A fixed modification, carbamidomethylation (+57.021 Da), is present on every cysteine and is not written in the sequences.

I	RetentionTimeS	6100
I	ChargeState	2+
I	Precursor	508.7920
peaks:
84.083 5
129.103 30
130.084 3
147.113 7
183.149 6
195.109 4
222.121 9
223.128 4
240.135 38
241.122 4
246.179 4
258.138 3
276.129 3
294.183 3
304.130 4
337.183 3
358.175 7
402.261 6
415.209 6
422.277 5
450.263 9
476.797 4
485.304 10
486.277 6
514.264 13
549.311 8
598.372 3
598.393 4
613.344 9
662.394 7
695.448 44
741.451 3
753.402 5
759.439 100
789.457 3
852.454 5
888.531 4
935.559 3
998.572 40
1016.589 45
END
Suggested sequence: EKPLM[Oxidation]GVVK - 99%
Calculated mass: 1015.5736 Da
Precursor mass error: -4.1 ppm
Bond coverage: 6 of 8
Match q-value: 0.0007
Source protein: Co-chaperonin GroES (groES, P0A0R3)
Residues: 33-41
Marked peaks: imm K-NH3 at 84.083, y1-H2O at 129.103, y1-NH3 at 130.084, y1 at 147.113, b2-H2O at 240.135, b2-NH3 at 241.122, y2 at 246.179, b2 at 258.138, int M[Oxidation]GV at 304.130, b3-H2O at 337.183, int PLM[Oxidation] at 358.175, y4 at 402.261, b4-H2O at 450.263, p-CH4SO^2 at 476.797, y5-CH4SO at 485.304, int KPLM[Oxidation] at 486.277, int PLM[Oxidation]GV at 514.264, y5 at 549.311, y6-CH4SO at 598.393, y6 at 662.394, y7-CH4SO at 695.448, b7-H2O at 753.402, y7 at 759.439, b8-H2O at 852.454, p at 1016.589

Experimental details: Experimental condition: organism: Helicobacter pylori. Digested with trypsin.